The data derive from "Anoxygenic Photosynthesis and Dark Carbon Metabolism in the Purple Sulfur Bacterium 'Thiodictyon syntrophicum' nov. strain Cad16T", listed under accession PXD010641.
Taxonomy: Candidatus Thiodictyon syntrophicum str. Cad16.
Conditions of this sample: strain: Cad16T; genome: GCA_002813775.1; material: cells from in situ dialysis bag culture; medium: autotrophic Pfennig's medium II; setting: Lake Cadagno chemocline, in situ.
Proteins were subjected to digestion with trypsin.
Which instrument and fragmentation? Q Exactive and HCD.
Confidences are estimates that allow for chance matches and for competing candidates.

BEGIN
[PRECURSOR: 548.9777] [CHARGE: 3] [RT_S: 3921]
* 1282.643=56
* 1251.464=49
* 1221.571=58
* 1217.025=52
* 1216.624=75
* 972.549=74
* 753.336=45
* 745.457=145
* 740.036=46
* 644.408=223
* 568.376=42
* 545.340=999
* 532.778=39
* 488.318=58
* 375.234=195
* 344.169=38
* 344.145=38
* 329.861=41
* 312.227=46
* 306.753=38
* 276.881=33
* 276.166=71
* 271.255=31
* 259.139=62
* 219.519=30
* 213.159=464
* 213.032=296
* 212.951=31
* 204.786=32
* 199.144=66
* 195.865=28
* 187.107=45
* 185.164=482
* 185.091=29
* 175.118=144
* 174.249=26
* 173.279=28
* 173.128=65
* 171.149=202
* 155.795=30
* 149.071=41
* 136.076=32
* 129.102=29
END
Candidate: LVVVDESGTTVGIVTR [very strong]
Modified residues: none | Formula: C71H125N19O25 | Monoisotopic mass: 1643.9094 Da | Matched intensity: 72% | Bond coverage: 9 of 15 | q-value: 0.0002 | Precursor neutral mass: 1643.911 Da
Fragment assignments:
- 171.149: internal VV-28
- 175.118: y1
- 185.164: a2
- 199.144: internal VV
- 213.159: b2
- 259.139: y2-17
- 276.166: y2
- 312.227: b3
- 344.145: internal VDE
- 375.234: y3
- 488.318: y4
- 545.340: y5
- 644.408: y6
- 745.457: y7
- 972.549: y10-18
- 1216.624: y12-18